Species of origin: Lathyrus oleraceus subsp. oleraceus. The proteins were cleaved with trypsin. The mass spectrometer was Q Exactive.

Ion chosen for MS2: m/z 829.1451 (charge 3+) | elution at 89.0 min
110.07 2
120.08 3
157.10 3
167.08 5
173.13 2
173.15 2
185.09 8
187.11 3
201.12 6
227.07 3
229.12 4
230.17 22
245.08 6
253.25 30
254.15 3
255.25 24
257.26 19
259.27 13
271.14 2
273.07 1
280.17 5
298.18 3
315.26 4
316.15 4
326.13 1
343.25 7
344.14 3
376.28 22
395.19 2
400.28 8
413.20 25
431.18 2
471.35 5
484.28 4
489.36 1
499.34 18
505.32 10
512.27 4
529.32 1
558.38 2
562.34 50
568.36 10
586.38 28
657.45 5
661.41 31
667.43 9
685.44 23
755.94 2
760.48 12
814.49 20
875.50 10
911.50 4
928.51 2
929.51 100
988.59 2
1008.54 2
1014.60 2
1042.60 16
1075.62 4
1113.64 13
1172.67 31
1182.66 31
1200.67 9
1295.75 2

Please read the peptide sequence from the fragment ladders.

Neutral precursor mass: 2484.413 Da, from m/z 829.1451 at charge 3+.

y-ion series, C-terminus onward, starting at 19.018 (water plus a proton):
y1 376.28: +357.26 = K(+229.16)
y2 505.32: +129.04 = E
y3 562.34: +57.02 = G
y4 661.41: +99.07 = V
y5 760.48: +99.07 = V
y6 875.50: +115.02 = D
y7 988.59: +113.09 = L/I
y8 1075.62: +87.03 = S
y9 1172.67: +97.05 = P
Spacing between the final y ion and MH+: 1312.75 = residues not identified by this step

Take a proton (1.007) as the start and read the b series from the N-terminus:
b1 343.25: +342.24 = L/I with the terminal +229.16
b2 400.28: +57.03 = G
b3 499.34: +99.06 = V
b4 586.38: +87.04 = S
b5 685.44: +99.06 = V
b6 814.49: +129.05 = E
b7 929.51: +115.02 = D
b8 1042.60: +113.09 = L/I
b9 1113.64: +71.04 = A
b10 1200.67: +87.03 = S

Given the precursor mass, the b ion at 1200.67 and the y ion at 1172.67 break bonds that are 113.09 apart: L/I

The peptide that matches is [TMT6plex]-IGVSVEDLASLPSLDVVGEK[TMT6plex], with a calculated mass of 2484.409 Da. Caveat: nothing in these steps tells L from I.

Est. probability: 99%
Peak labels: 157.10 -> internal GV | 167.08 -> internal PS-H2O | 173.13 -> internal SL-CO | 185.09 -> internal PS | 187.11 -> internal VS | 201.12 -> internal SL | 227.07 -> internal ED-H2O | 229.12 -> internal VE | 230.17 -> intact tag | 245.08 -> internal ED | 280.17 -> internal SLP-H2O | 298.18 -> internal SLP | 315.26 -> a1 | 316.15 -> internal SVE | 326.13 -> internal VED-H2O | 343.25 -> b1 | 344.14 -> internal VED | 376.28 -> y1 | 400.28 -> b2 | 413.20 -> internal PSLD | 431.18 -> internal SVED | 471.35 -> a3 | 499.34 -> b3 | 505.32 -> y2 | 512.27 -> internal PSLDV | 558.38 -> a4 | 562.34 -> y3 | 568.36 -> b4-H2O | 586.38 -> b4 | 657.45 -> a5 | 661.41 -> y4 | 667.43 -> b5-H2O | 685.44 -> b5 | 760.48 -> y5 | 814.49 -> b6 | 875.50 -> y6 | 911.50 -> b7-H2O | 929.51 -> b7 | 988.59 -> y7 | 1014.60 -> a8 | 1042.60 -> b8 | 1075.62 -> y8 | 1113.64 -> b9 | 1172.67 -> y9 | 1182.66 -> b10-H2O | 1200.67 -> b10 | 1295.75 -> b11-H2O